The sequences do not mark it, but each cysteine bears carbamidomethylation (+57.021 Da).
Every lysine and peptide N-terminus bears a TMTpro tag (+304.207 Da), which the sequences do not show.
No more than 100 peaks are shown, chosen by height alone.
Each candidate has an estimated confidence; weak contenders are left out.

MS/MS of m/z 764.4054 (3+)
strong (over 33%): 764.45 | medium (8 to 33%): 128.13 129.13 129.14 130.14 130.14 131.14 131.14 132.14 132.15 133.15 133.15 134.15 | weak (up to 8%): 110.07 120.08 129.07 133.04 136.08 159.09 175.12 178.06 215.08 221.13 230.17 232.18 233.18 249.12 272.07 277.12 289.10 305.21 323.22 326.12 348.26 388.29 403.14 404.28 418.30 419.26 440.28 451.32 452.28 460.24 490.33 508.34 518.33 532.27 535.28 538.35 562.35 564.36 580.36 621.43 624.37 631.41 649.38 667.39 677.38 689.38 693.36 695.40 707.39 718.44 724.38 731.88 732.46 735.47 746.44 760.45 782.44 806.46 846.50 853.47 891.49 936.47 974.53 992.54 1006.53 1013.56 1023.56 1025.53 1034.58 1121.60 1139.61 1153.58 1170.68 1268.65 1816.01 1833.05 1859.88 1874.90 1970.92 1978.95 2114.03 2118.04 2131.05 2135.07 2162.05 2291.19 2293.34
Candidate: NVLEMTFECQNLGK
Chance of being right: 99%
Modified residues: only the fixed ones | Molecular formula: C87[13C]14H165N21[15N]4O30S2 | Calculated monoisotopic mass: 2290.1947 Da | Error: -0.1 ppm | Protein: DENN domain-containing protein 5A (Dennd5a, G3V7Q0) | Location: 994-1007 | Organism: Rattus norvegicus | Neutral mass: 2290.194 Da
Annotated peaks:
  120.08 immonium F
  128.13 reporter ion
  129.13 reporter ion
  129.14 reporter ion
  130.14 reporter ion
  130.14 reporter ion
  131.14 reporter ion
  131.14 reporter ion
  132.14 reporter ion
  132.15 reporter ion
  133.04 immonium C(cam)
  133.15 reporter ion
  133.15 reporter ion
  134.15 reporter ion
  221.13 int. TF-28
  249.12 int. TF
  277.12 int. FE
  289.10 int. CQ
  305.21 cleaved tag
  403.14 int. CQN
  419.26 b1
  451.32 y1
  490.33 a2
  508.34 y2
  518.33 b2
  621.43 y3
  631.41 b3
  718.44 y4-17
  732.46 a4
  735.47 y4
  760.45 b4
  846.50 y5-17
  891.49 b5
  974.53 b6-18
  992.54 b6
  1006.53 y6-17
  1023.56 y6
  1121.60 b7-18
  1139.61 b7
  1268.65 b8

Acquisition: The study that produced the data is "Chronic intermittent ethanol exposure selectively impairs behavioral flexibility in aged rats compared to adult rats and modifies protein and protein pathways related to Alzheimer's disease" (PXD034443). Species sampled: Rattus norvegicus. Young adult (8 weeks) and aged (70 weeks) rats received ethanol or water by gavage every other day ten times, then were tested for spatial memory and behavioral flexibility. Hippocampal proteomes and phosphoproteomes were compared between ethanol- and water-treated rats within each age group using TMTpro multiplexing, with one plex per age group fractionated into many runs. Sample details: material: hippocampus; time: aged (70 weeks old at start); tmt mix: ethanol gavage and water gavage rats; fraction: 7. enzyme=trypsin. These spectra were measured on Q Exactive HF.